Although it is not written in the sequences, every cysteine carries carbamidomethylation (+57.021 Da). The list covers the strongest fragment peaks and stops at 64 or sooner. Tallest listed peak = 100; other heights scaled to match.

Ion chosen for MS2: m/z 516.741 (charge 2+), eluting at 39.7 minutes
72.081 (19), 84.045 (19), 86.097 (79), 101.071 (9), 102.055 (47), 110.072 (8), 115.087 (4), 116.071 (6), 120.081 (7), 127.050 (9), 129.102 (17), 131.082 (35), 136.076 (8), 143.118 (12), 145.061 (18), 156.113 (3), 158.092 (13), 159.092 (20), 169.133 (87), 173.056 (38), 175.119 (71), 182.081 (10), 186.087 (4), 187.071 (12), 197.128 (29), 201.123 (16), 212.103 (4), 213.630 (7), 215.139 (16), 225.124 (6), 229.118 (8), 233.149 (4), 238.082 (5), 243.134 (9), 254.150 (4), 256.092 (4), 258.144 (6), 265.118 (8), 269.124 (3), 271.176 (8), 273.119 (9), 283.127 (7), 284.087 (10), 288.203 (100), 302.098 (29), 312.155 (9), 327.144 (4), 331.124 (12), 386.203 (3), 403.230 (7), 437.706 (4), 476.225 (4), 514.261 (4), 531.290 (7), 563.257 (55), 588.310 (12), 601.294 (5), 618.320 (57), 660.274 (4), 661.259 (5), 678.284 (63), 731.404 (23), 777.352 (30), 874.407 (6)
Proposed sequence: SAPVDSWDR
Certainty: 99%
Monoisotopic mass: 1031.4672 Da | Explained intensity: 30% | Backbone bonds with an ion: 6 of 8 | Species: Saccharomyces cerevisiae
Assigned peaks:
72.081 19 imm(V)
84.045 19 ?
86.097 79 ?
101.071 9 ?
102.055 47 ?
110.072 8 ?
115.087 4 ?
116.071 6 ?
120.081 7 ?
127.050 9 ?
129.102 17 ?
131.082 35 a2
136.076 8 ?
143.118 12 ?
145.061 18 ?
156.113 3 ?
158.092 13 y1-NH3
159.092 20 imm(W)
169.133 87 ?
173.056 38 ?
175.119 71 y1
182.081 10 ?
186.087 4 ?
187.071 12 ?
197.128 29 ?
201.123 16 ?
212.103 4 ?
213.630 7 ?
215.139 16 ?
225.124 6 ?
229.118 8 ?
233.149 4 ?
238.082 5 ?
243.134 9 ?
254.150 4 ?
256.092 4 ?
258.144 6 ?
265.118 8 ?
269.124 3 ?
271.176 8 ?
273.119 9 y2-NH3
283.127 7 ?
284.087 10 ?
288.203 100 ?
302.098 29 ?
312.155 9 internal PVD
327.144 4 ?
331.124 12 ?
386.203 3 ?
403.230 7 ?
437.706 4 y7++
476.225 4 y3
514.261 4 ?
531.290 7 ?
563.257 55 y4
588.310 12 ?
601.294 5 ?
618.320 57 ?
660.274 4 y5-H2O
661.259 5 y5-NH3
678.284 63 y5
731.404 23 ?
777.352 30 y6
874.407 6 y7
Probably mixed in: DGEISQDLR (2+, m/z 516.75): b2 173.056, y2 288.203, b3 302.098, y3 403.230, y4 531.290, y5 618.320, y6 731.404

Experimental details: The sample is from Saccharomyces cerevisiae. Peptides were generated by digestion with trypsin. What were the spectra measured on? Q Exactive HF.